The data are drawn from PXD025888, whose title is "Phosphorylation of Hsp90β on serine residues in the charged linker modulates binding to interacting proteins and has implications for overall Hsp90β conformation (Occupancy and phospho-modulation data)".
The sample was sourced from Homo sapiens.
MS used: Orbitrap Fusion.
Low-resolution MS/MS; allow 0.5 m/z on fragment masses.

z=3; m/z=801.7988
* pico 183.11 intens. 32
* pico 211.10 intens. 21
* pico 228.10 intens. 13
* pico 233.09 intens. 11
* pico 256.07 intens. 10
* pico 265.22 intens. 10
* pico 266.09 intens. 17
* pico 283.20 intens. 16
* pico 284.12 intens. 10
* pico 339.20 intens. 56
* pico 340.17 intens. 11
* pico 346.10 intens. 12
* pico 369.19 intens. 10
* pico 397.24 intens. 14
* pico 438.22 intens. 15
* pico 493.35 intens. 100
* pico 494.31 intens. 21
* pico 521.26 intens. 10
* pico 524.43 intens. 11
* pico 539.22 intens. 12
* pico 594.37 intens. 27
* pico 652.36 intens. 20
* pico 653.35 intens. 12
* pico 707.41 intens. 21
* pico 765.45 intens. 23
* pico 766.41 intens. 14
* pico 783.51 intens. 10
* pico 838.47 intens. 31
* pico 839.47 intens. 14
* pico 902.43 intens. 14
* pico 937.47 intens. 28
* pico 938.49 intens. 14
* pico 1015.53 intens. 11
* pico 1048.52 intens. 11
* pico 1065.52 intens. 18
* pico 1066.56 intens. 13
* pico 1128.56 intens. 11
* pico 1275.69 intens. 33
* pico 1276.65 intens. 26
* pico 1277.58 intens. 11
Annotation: none made
Candidates, best first: unassigned
Precursor neutral mass: 2402.375 Da